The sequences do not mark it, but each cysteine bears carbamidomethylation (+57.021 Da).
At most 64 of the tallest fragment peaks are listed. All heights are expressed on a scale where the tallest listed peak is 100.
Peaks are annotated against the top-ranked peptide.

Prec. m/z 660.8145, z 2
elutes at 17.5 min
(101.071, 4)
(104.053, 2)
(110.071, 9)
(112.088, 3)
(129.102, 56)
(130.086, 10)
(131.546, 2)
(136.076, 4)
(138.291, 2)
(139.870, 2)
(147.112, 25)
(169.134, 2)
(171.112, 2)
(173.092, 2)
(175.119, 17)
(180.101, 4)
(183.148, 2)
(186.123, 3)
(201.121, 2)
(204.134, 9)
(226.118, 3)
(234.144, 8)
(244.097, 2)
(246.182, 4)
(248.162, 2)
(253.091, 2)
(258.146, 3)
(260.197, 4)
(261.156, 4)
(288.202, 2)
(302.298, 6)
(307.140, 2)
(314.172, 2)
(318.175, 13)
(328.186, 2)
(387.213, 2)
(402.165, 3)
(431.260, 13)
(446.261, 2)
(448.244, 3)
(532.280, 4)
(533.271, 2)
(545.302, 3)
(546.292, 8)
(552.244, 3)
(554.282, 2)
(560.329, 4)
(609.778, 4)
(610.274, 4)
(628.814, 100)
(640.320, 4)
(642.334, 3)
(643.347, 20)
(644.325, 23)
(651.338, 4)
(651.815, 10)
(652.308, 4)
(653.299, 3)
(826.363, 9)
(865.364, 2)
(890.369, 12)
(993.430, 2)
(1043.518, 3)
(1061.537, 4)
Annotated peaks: y1 147.112, y2 204.134, y3 261.156, y4 318.175, y5 431.260, y6 546.292, y9 865.364, b8 890.369, y1-H2O 129.102, y1-NH3 130.086, y2-H2O 186.123, b8-CH4SO 826.363, parent-CH4SO²⁺ 628.814, parent-H2O²⁺ 651.815, parent-NH3²⁺ 652.308, immonium M 104.053, immonium R-NH3 112.088
Peptide call: GRIEGM[Oxidation]DDIGGGK 50%; alternatively GRIEGM[Oxidation]DDLGGGK 50%

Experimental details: The proteins had been digested by trypsin.